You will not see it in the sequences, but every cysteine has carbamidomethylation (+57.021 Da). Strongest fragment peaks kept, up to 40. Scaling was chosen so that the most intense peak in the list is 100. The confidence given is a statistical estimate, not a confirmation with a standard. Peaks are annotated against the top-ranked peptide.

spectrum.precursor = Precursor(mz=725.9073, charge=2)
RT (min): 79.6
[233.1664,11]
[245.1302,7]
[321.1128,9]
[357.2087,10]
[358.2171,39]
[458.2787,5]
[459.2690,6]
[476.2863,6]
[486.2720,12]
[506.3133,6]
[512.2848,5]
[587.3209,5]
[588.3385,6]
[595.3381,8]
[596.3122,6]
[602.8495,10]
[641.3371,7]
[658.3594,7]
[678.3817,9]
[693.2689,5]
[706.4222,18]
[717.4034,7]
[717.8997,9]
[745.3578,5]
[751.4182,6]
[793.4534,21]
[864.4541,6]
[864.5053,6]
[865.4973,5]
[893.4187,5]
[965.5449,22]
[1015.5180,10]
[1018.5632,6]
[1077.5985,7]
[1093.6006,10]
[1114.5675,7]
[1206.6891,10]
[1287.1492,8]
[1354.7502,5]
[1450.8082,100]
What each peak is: {"b2": 245.1302, "b3": 358.2171, "a4": 458.2787, "b4": 486.2720, "y4": 506.3133, "b5": 587.3209, "y11-NH3²⁺": 595.3381, "b6-NH3": 641.3371, "b6": 658.3594, "y6": 706.4222, "parent-NH3²⁺": 717.4034, "parent-NH3²⁺ 13C": 717.8997, "y7": 793.4534, "y8": 864.5053, "y9": 965.5449, "y10": 1093.6006, "y11": 1206.6891, "parent": 1450.8082}
Best candidate: PFIQTASISFIAR - 0.99
Mods: none
Theoretical neutral mass: 1449.7980 Da
Precursor error: +1.4 ppm
Bond coverage: 7 of 12
Protein's organism: Flavobacterium johnsoniae
Measured neutral mass: 1449.800 Da

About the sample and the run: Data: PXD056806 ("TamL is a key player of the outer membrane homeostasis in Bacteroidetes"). Organism of origin: Flavobacterium johnsoniae. Digested with trypsin. Spectra from timsTOF Pro.